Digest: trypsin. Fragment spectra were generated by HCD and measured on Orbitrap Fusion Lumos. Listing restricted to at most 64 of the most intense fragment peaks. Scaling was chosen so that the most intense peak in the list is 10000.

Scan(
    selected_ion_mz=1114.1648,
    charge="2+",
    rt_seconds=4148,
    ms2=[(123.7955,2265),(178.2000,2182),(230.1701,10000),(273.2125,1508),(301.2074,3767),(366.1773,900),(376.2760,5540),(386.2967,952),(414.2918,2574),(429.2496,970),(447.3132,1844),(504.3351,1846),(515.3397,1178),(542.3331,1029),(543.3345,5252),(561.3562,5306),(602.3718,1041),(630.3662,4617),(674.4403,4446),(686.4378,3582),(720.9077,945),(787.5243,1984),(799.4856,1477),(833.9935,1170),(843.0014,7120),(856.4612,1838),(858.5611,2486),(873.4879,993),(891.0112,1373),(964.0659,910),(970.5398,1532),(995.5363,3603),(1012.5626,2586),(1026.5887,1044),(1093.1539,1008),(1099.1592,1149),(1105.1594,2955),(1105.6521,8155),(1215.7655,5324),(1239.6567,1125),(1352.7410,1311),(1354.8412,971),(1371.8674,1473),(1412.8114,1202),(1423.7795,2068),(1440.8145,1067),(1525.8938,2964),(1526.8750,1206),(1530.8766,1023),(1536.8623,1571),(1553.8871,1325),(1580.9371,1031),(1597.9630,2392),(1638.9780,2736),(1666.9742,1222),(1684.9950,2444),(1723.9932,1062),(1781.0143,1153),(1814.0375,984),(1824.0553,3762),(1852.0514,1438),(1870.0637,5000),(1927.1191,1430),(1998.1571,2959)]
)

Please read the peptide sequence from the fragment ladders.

The precursor m/z of 1114.1648 at charge 2+ translates to a neutral mass of 2226.315 Da.

y ladder as read from the C-terminus, with water plus a proton (19.018) as the base:
y1 376.2760: +357.2582 = K(+229.16)
y2 447.3132: +71.0372 = A
y3 504.3351: +57.0219 = G
y4 561.3562: +57.0211 = G
y5 674.4403: +113.0841 = L/I
y6 787.5243: +113.0840 = L/I
y7 858.5611: +71.0368 = A
y(n) 1215.7655: +357.2044 = an unresolved gap
y(n) 1371.8674: +156.1019 = R
y(n) 1597.9630: +226.0956 = a gap that could be E + P
y(n) 1684.9950: +87.0320 = S
y(n) 1814.0375: +129.0425 = E
y(n) 1927.1191: +113.0816 = L/I
Step from the last y ion to MH+: 300.20 = A with the terminal +229.16

In the b series, reading runs from the N-terminus and begins at a proton (1.007):
b1 301.2074: +300.2001 = A with the terminal +229.16
b2 414.2918: +113.0844 = L/I
b3 543.3345: +129.0427 = E
b4 630.3662: +87.0317 = S
b6 856.4612: +226.0950 = a gap that could be E + P
b7 1012.5626: +156.1014 = R
b(n) 1440.8145: +428.2519 = an unresolved gap
b(n) 1553.8871: +113.0726 = L/I
b(n) 1666.9742: +113.0871 = L/I
b(n) 1723.9932: +57.0190 = G
b(n) 1781.0143: +57.0211 = G
b(n) 1852.0514: +71.0371 = A
From the last b ion up to MH+ less water: 357.26 = K(+229.16)

So far the sequence reads [TMT6plex]-ALES<gap 226.0950>R<gap 357.2044>ALLGGAK[TMT6plex], with masses in place of the unread parts. L stands for leucine or isoleucine, which have the same mass.

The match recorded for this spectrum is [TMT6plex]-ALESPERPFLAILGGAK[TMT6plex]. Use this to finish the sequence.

226.0950 = PE (calculated 226.095)
357.2044 = PFL (calculated 357.205)
Peptide mass: 2226.314 Da (calculated).

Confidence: 0.99
Fragment annotation:
y1 +K[TMT6plex]	376.28
y2 +A	447.31
y3 +G	504.34
y4 +G	561.36
y5 +L	674.44
y6 +I	787.52
y7 +A	858.56
y10 +PFL	1215.77
y11 +R	1371.87
y11++	686.44
y13 +PE	1597.96
y13++	799.49
y14 +S	1685.00
y14++	843.00
y15 +E	1814.04
y16 +L	1927.12
y16++	964.07
b1 +[TMT6plex]-A	301.21
b2 +L	414.29
b3 +E	543.33
b4 +S	630.37
b6 +PE	856.46
b7 +R	1012.56
b11	1440.81
b11++	720.91
b12 +I	1553.89
b13 +L	1666.97
b13++	833.99
b14 +G	1723.99
b15 +G	1781.01
b15++	891.01
b16 +A	1852.05
y11-NH3	1354.84
y13-NH3	1580.94
b7-NH3	995.54
b9-NH3	1239.66
b10-NH3	1352.74
b11-NH3	1423.78
b12-NH3	1536.86
a1	273.21
a2	386.30
a3	515.34
a4	602.37
a11	1412.81
a12	1525.89
a13	1638.98
a16	1824.06
precursor-H2O++	1105.16
precursor-NH3++	1105.65
internal PFLA	429.25
internal PFLAI	542.33
tag ion	230.17